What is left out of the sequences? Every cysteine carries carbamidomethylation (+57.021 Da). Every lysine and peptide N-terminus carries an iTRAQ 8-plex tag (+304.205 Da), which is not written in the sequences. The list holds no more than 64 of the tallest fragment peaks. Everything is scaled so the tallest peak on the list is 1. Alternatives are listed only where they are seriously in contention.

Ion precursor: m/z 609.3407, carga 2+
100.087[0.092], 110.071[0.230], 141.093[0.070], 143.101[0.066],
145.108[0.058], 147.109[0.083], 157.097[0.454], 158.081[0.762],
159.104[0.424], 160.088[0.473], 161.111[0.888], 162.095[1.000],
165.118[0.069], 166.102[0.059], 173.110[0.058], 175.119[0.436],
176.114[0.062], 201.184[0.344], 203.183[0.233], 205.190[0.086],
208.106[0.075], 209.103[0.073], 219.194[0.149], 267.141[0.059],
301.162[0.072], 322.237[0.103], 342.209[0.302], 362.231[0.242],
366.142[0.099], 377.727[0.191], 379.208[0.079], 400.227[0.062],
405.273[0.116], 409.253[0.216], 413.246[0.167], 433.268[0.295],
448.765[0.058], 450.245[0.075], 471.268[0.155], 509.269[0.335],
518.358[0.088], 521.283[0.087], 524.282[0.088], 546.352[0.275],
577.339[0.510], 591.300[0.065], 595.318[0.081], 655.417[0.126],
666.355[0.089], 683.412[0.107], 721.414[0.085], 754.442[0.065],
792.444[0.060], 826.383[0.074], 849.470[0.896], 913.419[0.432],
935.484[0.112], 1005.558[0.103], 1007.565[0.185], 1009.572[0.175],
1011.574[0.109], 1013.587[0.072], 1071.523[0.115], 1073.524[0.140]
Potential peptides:
- GAIHAAAM[Oxidation]R, probability 0.99
Elemental formula: C44[13C]7H88N17[15N]O14S
Share of listed intensity explained: 27%
Cleavages seen: 8 of 8
Neutral mass: 1216.667 Da
Residues whose order the peaks leave open: none
Annotation: precursor-CH4SO²⁺ = 577.339 | y1 = 175.119 | b4²⁺ = 342.209 | b2 = 433.268 | b3 = 546.352 | b1 = 362.231 | H immonium = 110.071 | b5²⁺ = 377.727 | b6²⁺ = 413.246 | y5-CH4SO = 471.268 | a4 = 655.417 | a2 = 405.273 | b4 = 683.412 | a3 = 518.358 | b5 = 754.442 | y4-CH4SO = 400.227 | y8-CH4SO = 792.444 | b7²⁺ = 448.765

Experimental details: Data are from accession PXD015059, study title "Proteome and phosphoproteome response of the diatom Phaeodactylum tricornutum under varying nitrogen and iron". Organism(s): Phaeodactylum tricornutum. The sample: material: cells. The protease here was trypsin. The peptides were measured on LTQ Orbitrap Velos.